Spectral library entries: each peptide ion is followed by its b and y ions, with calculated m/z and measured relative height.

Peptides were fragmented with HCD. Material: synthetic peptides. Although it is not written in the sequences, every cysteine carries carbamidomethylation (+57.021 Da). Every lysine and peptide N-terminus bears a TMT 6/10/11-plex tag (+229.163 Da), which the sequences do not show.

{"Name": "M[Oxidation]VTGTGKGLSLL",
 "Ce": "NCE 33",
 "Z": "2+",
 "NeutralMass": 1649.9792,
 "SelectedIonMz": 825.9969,
 "ms2": [[245.186, 3, "y_2"], [377.206, 51, "b_1"], [476.274, 27, "b_2"], [575.339, 24, "b_7++"], [577.322, 17, "b_3"], [603.849, 16, "b_8++"], [634.343, 5, "b_4"], [660.391, 56, "b_9++"], [703.908, 85, "b_10++"], [735.391, 8, "b_5"], [760.450, 100, "b_11++"], [792.412, 3, "b_6"], [916.603, 23, "y_7"], [1017.651, 8, "y_8"], [1074.672, 39, "y_9"], [1175.720, 34, "y_10"], [1274.788, 25, "y_11"]]}

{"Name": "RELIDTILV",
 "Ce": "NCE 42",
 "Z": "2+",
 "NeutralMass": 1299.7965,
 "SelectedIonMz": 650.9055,
 "ms2": [[118.086, 2, "y_1"], [231.170, 9, "y_2"], [344.254, 2, "y_3"], [371.245, 4, "b_4++"], [386.271, 4, "b_1"], [428.758, 100, "b_5++"], [479.282, 28, "b_6++"], [515.314, 2, "b_2"], [535.824, 7, "b_7++"], [592.366, 1, "b_8++"], [628.398, 2, "b_3"], [741.482, 3, "b_4"], [856.509, 31, "b_5"], [957.557, 17, "b_6"], [1070.641, 3, "b_7"]]}

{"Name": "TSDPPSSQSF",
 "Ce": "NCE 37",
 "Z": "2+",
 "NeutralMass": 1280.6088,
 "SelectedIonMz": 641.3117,
 "ms2": [[166.086, 11, "y_1"], [253.118, 8, "y_2"], [331.218, 2, "b_1"], [418.250, 4, "b_2"], [533.277, 100, "b_3"], [630.330, 28, "b_4"], [749.346, 2, "y_7"], [814.414, 9, "b_6"], [901.446, 5, "b_7"], [1029.505, 2, "b_8"]]}

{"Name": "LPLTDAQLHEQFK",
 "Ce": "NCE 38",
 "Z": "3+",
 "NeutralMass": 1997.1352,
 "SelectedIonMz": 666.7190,
 "ms2": [[343.254, 100, "b_1"], [376.276, 50, "y_1"], [440.307, 4, "b_2"], [459.256, 55, "y_5++"], [515.798, 7, "y_6++"], [523.344, 49, "y_2"], [553.391, 21, "b_3"], [579.827, 1, "y_7++"], [609.856, 11, "b_9++"], [615.346, 10, "y_8++"], [651.403, 54, "y_3"], [654.439, 10, "b_4"], [672.859, 2, "y_9++"], [674.377, 9, "b_10++"], [723.383, 3, "y_10++"], [738.406, 4, "b_11++"], [769.466, 43, "b_5"], [779.925, 1, "y_11++"], [780.445, 60, "y_4"], [811.941, 1, "b_12++"], [828.451, 13, "y_12++"], [840.503, 20, "b_6"], [917.504, 27, "y_5"], [968.561, 34, "b_7"], [1030.588, 6, "y_6"], [1081.646, 17, "b_8"], [1158.647, 1, "y_7"]]}